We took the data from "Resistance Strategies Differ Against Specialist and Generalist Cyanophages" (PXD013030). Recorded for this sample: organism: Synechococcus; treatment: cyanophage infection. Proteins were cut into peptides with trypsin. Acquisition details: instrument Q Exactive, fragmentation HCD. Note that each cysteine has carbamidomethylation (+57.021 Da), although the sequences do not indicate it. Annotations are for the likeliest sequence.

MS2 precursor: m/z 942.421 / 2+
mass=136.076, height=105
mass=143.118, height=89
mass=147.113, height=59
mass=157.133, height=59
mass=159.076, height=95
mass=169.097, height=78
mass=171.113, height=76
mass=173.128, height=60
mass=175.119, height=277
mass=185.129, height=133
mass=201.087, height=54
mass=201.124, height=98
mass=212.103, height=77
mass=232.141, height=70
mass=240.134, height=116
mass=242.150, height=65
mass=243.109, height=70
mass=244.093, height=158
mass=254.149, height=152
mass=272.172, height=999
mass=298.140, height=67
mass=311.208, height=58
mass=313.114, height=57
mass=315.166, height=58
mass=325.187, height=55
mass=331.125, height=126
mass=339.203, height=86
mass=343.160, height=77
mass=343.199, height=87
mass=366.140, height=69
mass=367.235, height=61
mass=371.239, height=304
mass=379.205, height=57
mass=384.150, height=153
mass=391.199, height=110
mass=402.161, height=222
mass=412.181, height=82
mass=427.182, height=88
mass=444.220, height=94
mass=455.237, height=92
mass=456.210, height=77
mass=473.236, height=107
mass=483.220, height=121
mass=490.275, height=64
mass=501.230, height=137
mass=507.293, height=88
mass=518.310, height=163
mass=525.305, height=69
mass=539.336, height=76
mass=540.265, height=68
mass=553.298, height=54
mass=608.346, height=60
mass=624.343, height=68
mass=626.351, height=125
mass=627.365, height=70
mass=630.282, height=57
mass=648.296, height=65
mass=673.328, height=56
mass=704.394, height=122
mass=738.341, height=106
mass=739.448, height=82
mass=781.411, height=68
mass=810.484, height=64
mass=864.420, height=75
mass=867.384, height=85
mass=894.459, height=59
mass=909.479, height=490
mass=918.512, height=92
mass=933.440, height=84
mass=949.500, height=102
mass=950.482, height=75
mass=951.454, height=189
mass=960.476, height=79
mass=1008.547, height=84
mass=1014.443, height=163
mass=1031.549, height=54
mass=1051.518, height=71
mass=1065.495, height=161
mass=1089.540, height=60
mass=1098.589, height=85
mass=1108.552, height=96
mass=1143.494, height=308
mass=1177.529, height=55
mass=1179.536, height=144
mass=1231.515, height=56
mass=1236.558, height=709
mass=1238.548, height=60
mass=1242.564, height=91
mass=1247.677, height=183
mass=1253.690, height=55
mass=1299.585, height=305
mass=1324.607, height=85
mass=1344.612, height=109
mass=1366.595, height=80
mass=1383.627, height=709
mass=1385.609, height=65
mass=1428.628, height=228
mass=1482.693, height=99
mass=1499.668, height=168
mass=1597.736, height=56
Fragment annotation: 175.119: y1 +R, 272.172: y2 +P, 371.239: y3 +V, 518.310: y4 +F, 704.394: y5 +W, 864.420: y6 +C, 951.454: y7 +S, 1065.495: y8 +N, 1179.536: y9 +N, 1236.558: y10 +G, 1383.627: y11 +F, 1482.693: y12 +V, 1597.736: y13 +D, 159.076: b2 +AS, 402.161: b5 +AGD, 501.230: b6 +V, 648.296: b7 +F, 1366.595: y11-NH3, 212.103: b3-H2O, 384.150: b5-H2O, 483.220: b6-H2O, 630.282: b7-H2O, 473.236: a6, 244.093: int(AGD), 331.125: int(SAGD), 343.160: int(AGDV)
Sequence: ASAGDVFGNNSCWFVPR
Posterior probability: 0.90
Competing matches: n/a
Elemental formula: C83H118N24O25S | Monoisotopic mass: 1882.8421 Da | Explained intensity: 44% | Backbone bonds with an ion: 14 of 16 | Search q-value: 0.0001 | Precursor neutral mass: 1882.827 Da